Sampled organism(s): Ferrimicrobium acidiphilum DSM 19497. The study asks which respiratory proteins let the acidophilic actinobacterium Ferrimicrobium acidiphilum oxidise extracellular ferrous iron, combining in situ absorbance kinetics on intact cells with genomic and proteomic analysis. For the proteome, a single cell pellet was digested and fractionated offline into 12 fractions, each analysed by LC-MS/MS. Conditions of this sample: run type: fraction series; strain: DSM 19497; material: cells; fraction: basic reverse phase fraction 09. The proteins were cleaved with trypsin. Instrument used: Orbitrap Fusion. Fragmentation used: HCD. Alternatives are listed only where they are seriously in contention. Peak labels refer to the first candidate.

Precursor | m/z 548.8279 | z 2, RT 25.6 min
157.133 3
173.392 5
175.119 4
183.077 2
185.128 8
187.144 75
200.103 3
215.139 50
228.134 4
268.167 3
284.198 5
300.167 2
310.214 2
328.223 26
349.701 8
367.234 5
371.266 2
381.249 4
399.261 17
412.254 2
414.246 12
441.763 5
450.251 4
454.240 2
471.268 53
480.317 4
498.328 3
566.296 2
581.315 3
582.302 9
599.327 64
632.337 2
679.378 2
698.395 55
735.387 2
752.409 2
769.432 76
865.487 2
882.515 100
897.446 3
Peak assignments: {"175.119": "y1+", "414.246": "y4+", "471.268": "y5+", "599.327": "y6+", "300.167": "y6++", "698.395": "y7+", "349.701": "y7++", "769.432": "y8+", "882.515": "y9+", "441.763": "y9++", "215.139": "b2+", "328.223": "b3+", "399.261": "b4+", "498.328": "b5+", "454.240": "y5-NH3+", "582.302": "y6-NH3+", "752.409": "y8-NH3+", "865.487": "y9-NH3+", "310.214": "b3-H2O+", "381.249": "b4-H2O+", "480.317": "b5-H2O+", "187.144": "a2+", "371.266": "a4+", "157.133": "internal LA-CO", "185.128": "internal LA", "228.134": "internal VQ", "284.198": "internal LAV", "412.254": "internal LAVQ"}
ID: TILAVQGPAAR [0.99]
Modifications: none; Formula: C48H85N15O14; Error: +1.1 ppm; Share of listed intensity explained: 94%; Bond coverage: 7 of 10; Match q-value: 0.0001; Species: Ferrimicrobium acidiphilum; Measured neutral mass: 1095.641 Da